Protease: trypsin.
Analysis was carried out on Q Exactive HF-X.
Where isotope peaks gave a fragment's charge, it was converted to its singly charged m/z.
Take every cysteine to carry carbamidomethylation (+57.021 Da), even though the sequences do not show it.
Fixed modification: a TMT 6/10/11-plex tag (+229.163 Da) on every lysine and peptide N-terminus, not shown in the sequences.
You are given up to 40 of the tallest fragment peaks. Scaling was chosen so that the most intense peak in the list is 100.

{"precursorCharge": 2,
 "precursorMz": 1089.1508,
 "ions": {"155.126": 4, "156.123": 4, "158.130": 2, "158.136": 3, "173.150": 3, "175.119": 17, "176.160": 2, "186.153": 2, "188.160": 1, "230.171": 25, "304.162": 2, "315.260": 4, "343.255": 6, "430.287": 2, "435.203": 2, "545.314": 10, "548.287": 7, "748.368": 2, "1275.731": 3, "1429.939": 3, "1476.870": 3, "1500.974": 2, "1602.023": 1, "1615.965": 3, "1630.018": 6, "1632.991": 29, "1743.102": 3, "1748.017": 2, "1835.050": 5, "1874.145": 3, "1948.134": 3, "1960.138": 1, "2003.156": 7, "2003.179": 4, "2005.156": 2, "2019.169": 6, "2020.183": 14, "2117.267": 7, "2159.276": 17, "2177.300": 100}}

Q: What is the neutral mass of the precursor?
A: From (m/z − 1.00728) × 2 we get 2176.287 Da.

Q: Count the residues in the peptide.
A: 13 residues long.

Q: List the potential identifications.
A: LSDKGLKAELMER, secure

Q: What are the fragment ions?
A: y1 (175.119); whole tag (230.171); y2 (304.162); a1 (315.260); b1 (343.255); b2 (430.287); y3 (435.203); b3 (545.314); y4 (548.287); y6 (748.368); y9 (1275.731); b7 (1429.939); b8 (1500.974); a9 (1602.023); y10-NH3 (1615.965); b9 (1630.018); y10 (1632.991); b10 (1743.102); y11 (1748.017); y12 (1835.050); b11 (1874.145); b12 (2003.179); p (2177.300)

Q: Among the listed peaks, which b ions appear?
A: b1, b2, b3, b7, b8, b9, b10, b11 and b12.

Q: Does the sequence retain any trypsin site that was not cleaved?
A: Yes: after K4 and K7 (2 in all).

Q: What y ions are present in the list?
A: y1, y2, y3, y4, y6, y9, y10, y11 and y12.

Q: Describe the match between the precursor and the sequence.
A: That is an error of +0.6 ppm, since the calculated m/z is 1089.1502.